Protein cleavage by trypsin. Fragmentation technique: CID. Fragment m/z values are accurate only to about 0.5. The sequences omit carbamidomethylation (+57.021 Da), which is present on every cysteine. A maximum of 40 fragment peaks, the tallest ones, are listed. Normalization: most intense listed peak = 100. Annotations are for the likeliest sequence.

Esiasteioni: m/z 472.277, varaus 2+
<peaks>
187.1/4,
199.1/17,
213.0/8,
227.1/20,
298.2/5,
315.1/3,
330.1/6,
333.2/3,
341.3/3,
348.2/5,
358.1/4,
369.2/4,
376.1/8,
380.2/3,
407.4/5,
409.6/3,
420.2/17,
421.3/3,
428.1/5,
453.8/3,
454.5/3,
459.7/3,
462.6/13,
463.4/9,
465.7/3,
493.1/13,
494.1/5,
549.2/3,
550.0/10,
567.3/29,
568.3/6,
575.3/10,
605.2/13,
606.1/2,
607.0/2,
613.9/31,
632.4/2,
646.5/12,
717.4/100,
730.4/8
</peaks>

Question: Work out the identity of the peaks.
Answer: 199.1 a2 | 227.1 b2 | 298.2 b3 | 330.1 y3-NH3 | 341.3 a4 | 369.2 b4 | 575.3 y5 | 646.5 y6 | 717.4 y7

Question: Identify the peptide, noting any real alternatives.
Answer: LLAAIDAEK
Confidence in the match: very strong

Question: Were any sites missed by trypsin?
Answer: Count: 0.

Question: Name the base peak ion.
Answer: m/z 717.4 represents y7, namely the last 7 residues (AAIDAEK), charge 1+.